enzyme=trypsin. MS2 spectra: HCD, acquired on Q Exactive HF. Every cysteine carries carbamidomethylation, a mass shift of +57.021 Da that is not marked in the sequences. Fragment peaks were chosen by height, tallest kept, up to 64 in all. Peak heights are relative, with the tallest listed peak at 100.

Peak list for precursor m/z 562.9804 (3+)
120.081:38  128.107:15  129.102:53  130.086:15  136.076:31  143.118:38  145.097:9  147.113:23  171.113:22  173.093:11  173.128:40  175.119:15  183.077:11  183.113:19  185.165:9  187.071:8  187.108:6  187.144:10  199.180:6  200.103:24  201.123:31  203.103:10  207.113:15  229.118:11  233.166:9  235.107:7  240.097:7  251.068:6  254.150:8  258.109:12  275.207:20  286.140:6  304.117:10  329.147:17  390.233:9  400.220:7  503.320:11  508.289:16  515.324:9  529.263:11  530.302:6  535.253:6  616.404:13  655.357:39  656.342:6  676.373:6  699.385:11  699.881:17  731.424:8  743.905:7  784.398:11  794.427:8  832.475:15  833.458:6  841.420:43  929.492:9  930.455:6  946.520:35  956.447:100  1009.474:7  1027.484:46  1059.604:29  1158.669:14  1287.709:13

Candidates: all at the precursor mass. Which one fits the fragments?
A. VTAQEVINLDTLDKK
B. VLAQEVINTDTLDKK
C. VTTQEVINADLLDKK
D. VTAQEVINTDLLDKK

Answer: D
b and y ions matched in the spectrum: 15 for A, 5 for B, 9 for C and 17 for D.

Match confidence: high
Peak assignments: 129.102 (y1-H2O), 130.086 (y1-NH3), 147.113 (y1), 173.128 (a2), 183.113 (b2-H2O), 187.108 (y3-NH3 2+), 201.123 (b2), 254.150 (b3-H2O), 275.207 (y2), 329.147 (int. AQE), 390.233 (y3), 400.220 (b4), 503.320 (y4), 529.263 (b5), 530.302 (y9 2+), 616.404 (y5), 699.385 (y12-H2O 2+), 699.881 (y12-NH3 2+), 731.424 (y6), 743.905 (y13 2+), 794.427 (y14 2+), 832.475 (y7), 929.492 (y8-NH3), 946.520 (y8), 1059.604 (y9), 1158.669 (y10), 1287.709 (y11)